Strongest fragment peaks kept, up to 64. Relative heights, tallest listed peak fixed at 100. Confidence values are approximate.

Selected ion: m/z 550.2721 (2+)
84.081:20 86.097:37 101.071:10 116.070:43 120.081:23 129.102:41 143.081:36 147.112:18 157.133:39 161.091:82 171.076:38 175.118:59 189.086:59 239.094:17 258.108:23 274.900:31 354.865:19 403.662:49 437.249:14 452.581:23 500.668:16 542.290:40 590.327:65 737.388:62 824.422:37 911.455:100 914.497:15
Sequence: STSSFSNLTR
Estimated probability: 99%
Mods: none
Formula: C45H74N14O18
Precursor mass error: -0.8 ppm
Protein: Kinesin-like protein KIP2 (KIP2, P28743)
Residues: 31-40
Protein's organism: Saccharomyces cerevisiae
Observed mass: 1098.530 Da
Residues whose order the peaks leave open: S1-T2, S6-T9
Peak identities: 175.12 = y1; 590.33 = y5; 737.39 = y6; 824.42 = y7; 911.46 = y8; 189.09 = b2; 171.08 = b2-18; 258.11 = b3-18; 161.09 = a2; 86.10 = immonium L/I; 120.08 = immonium F

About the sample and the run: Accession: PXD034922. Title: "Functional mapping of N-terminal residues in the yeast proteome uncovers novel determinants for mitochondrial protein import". Sample species: Saccharomyces cerevisiae. IgG affinity purification of protein A-tagged NAT subunits with ribosomes; overnight trypsin digestion; nanoLC C18 50 cm column, 98 min gradient; Q Exactive Plus, positive mode, Top20 data-dependent HCD. Conditions of this sample: strain: BY4741; material: cells; genotype: NAT3-protein A tagged; treatment: bait Nat3p (NatB); extract: IgG affinity purification of translating ribosomes (sel-TRAP). Proteolysis was carried out with trypsin. The spectra were recorded with HCD fragmentation.